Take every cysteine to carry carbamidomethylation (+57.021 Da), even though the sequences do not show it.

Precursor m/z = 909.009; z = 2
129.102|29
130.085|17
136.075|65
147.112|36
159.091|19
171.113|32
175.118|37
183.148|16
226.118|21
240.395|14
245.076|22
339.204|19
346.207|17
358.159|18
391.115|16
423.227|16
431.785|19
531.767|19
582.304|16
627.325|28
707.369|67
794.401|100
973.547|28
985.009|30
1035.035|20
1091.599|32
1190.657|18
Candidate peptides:
1) AVVDELVALLSPTYAQK [90%]
Calculated monoisotopic mass: 1815.9982 Da
Bond coverage: 7 of 16
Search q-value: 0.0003
From protein: signal-recognition-particle GTPase (PHATR_13417, B5Y444)
Location: 89-105
Species: Phaeodactylum tricornutum
Neutral mass: 1816.003 Da
Order not fixed by the main ion series: A1-V2, V3-L6, A8-L10, P12-Y14, A15-Q16
Assigned peaks: 147.112 y1, 346.207 y3, 707.369 y6, 794.401 y7, 1091.599 y10, 1190.657 y11, 171.113 b2, 627.325 b6, 129.102 y1-H2O, 130.085 y1-NH3, 245.076 int DE, 358.159 int DEL, 136.075 imm(Y)

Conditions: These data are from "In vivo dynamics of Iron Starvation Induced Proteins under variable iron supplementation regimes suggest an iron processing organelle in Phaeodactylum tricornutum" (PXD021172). Species: Phaeodactylum tricornutum. Sample details: material: cells. Protein cleavage by trypsin. Instrument = Q Exactive Plus.